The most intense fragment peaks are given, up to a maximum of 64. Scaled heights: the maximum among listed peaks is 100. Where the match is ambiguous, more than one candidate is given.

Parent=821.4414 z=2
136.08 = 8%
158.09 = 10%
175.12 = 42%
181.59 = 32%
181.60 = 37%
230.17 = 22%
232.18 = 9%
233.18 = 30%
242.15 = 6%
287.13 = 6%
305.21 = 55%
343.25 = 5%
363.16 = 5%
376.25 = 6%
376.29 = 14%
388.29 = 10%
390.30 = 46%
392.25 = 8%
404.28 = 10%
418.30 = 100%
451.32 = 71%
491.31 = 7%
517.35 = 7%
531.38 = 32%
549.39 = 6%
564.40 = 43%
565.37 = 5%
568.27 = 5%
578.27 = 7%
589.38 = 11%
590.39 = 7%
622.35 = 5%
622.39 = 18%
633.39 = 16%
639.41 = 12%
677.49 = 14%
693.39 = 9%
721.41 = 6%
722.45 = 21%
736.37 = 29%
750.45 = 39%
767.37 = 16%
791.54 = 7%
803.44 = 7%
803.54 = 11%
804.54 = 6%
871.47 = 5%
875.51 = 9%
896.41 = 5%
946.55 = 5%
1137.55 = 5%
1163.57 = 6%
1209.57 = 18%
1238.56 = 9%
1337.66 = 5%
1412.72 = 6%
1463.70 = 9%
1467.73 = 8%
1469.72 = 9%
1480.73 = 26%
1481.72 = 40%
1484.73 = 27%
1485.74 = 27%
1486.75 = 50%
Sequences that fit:
  (tmtpro)-SLQLEAQTYER: good
Chemical formula: C65[13C]7H117N17[15N]2O24
Theoretical neutral mass: 1640.8694 Da
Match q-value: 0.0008
Taxon: Mus musculus
Order taken from the database: T8-E10
Peaks accounted for:
136.08,immonium Y
158.09,y1-NH3
175.12,y1
287.13,y2-NH3
305.21,tag ion
392.25,b1
568.27,y4
633.39,b3
767.37,y6
875.51,b5
896.41,y7
946.55,b6
1137.55,y9

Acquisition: The sample was obtained from Mus musculus. Recorded for this sample: material: liver; mixed channels: liver from 8 mouse strains (129S1/SvImJ, A/J, C57BL/6J, CAST/EiJ, NOD/ShiLtJ, NZO/HlLtJ, PWK/PhJ, WSB/EiJ). The proteins were cleaved with trypsin. Run on Orbitrap Eclipse, fragmented with HCD.